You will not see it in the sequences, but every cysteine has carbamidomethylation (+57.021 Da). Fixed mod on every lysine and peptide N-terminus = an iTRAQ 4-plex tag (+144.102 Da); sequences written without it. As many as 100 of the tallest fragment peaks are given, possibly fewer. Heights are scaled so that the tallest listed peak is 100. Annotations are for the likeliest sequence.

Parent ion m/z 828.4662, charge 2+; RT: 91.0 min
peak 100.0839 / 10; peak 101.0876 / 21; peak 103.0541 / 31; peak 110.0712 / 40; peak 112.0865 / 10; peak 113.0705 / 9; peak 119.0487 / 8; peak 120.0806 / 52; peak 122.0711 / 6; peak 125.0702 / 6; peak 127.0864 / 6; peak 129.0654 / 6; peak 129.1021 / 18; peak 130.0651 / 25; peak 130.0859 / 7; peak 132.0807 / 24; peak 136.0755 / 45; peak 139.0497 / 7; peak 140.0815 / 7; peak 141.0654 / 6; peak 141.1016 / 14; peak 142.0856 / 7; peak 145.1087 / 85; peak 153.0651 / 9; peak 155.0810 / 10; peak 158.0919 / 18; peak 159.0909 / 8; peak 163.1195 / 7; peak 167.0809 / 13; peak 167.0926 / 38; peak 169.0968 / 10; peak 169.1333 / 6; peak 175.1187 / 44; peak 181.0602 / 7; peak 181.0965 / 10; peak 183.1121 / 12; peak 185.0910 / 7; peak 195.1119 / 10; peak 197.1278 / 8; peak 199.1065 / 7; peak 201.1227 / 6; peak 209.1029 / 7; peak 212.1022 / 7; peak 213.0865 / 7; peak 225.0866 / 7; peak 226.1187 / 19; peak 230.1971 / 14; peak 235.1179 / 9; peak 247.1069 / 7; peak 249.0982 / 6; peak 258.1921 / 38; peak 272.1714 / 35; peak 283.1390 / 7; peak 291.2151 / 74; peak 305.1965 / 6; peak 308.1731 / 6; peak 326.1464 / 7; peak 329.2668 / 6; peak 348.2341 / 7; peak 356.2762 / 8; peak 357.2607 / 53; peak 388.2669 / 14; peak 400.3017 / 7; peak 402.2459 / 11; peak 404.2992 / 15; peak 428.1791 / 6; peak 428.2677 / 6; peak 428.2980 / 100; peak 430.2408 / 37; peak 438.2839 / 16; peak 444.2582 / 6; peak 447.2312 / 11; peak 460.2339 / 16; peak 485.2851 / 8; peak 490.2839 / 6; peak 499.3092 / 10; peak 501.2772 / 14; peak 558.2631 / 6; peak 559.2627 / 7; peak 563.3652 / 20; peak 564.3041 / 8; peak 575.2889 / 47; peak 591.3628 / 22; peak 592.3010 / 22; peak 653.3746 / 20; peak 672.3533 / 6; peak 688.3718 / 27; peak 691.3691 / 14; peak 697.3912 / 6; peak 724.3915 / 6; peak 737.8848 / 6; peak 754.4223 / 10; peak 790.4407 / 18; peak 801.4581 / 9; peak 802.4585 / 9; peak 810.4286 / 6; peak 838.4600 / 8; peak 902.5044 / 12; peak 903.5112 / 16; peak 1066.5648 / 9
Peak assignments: [(175.1187, "y(1) +R"), (447.2312, "y(4) +SGQ"), (575.2889, "y(6) +GA"), (688.3718, "y(7) +I"), (801.4581, "y(8) +L"), (902.5044, "y(9) +T"), (258.1921, "b(1) +L"), (357.2607, "b(2) +V"), (428.2980, "b(3) +A"), (591.3628, "b(4) +Y"), (754.4223, "b(5) +Y"), (158.0919, "y(1)-NH3"), (558.2631, "y(6)-NH3"), (230.1971, "a(1)"), (329.2668, "a(2)"), (400.3017, "a(3)"), (563.3652, "a(4)"), (428.1791, "int YYT"), (112.0865, "imm. R-NH3"), (136.0755, "imm. Y"), (145.1087, "intact tag"), (802.4585, "y(8) iso1")]
Best hit: LVAYYTLIGASGQR, 0.99
Modifications: only the fixed ones
Chemical formula: C73[13C]3H122N19[15N]O21
Theoretical neutral mass: 1654.9164 Da
Cleavages seen: 10 of 13
From protein: Complement C3 (C3, P01024)
Location: 531-544
Organism: Homo sapiens

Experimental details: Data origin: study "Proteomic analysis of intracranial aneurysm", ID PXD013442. Organism: Homo sapiens. The enzyme used for digestion was trypsin. Instrument: LTQ Orbitrap, HCD.